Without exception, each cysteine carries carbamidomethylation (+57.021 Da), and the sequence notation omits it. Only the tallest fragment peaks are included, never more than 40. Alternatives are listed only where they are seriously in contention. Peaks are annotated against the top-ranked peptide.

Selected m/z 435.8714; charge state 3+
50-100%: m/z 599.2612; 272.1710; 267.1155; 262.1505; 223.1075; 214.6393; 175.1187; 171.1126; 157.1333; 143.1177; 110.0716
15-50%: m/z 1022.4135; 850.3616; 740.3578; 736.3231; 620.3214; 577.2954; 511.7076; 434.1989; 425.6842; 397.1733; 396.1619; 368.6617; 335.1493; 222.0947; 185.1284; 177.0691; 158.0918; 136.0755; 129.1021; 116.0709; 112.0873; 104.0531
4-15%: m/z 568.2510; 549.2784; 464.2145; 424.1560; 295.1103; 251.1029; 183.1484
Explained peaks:
| m/z | ion |
|---|---|
| 110.07 | imm H |
| 112.09 | imm R-NH3 |
| 136.08 | imm Y |
| 143.12 | a2 |
| 157.13 | AL-CO internal |
| 158.09 | y1-NH3 |
| 171.11 | b2 |
| 175.12 | y1 |
| 185.13 | AL internal |
| 335.15 | y2 |
| 368.66 | y5^2 |
| 397.17 | y6^2 |
| 425.68 | y7^2 |
| 511.71 | y9^2 |
| 568.25 | y10^2 |
| 599.26 | y4 |
| 736.32 | y5 |
| 850.36 | y7 |
| 1022.41 | y9 |
Call: VALGDGGHYTCR (prob. 99%)
Error: -0.6 ppm; Matched intensity: 55%; Bonds covered: 8 of 11; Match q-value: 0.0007; Organism: Homo sapiens; Neutral mass: 1304.592 Da; Termini: one end was not made by the enzyme

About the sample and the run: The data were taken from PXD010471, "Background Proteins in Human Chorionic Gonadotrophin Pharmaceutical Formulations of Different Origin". The sample derives from Homo sapiens. Digestion protease: trypsin. Mass spectrometer: Q Exactive. Fragmentation method: HCD.